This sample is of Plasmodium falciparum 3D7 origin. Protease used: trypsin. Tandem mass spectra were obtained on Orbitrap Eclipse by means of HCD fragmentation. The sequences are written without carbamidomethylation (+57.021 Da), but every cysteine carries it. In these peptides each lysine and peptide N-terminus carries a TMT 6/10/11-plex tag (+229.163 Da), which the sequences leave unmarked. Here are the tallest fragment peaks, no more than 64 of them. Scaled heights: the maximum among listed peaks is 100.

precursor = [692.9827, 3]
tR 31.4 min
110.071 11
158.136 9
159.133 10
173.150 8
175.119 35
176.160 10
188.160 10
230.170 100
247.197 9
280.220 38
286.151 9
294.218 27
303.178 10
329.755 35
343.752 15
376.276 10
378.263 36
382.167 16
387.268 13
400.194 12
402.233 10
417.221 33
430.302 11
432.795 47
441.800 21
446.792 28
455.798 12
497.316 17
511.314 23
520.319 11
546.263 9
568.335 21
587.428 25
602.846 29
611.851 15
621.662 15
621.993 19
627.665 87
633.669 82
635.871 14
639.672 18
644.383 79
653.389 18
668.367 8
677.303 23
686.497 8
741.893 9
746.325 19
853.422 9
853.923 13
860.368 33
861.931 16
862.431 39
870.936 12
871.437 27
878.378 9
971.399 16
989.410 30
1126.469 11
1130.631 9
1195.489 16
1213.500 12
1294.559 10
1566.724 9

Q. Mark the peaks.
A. {"175.119": "y1+", "303.178": "y2+", "417.221": "y3+", "546.263": "y4+", "677.303": "y5+", "587.428": "b1+", "294.218": "b1++", "686.497": "b2+", "343.752": "b2++", "286.151": "y2-NH3+", "400.194": "y3-NH3+", "746.325": "y6-H3PO4+", "860.368": "y7-H3PO4+", "989.410": "y8-H3PO4+", "1126.469": "y9-H3PO4+", "378.263": "b3-H3PO4++", "446.792": "b4-H3PO4++", "511.314": "b5-H3PO4++", "568.335": "b6-H3PO4++", "110.071": "imm H", "230.170": "tag ion"}

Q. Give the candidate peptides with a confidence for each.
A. KVS[+79.9663]HENS[+79.9663]MENQR
Confidence: confident, 99%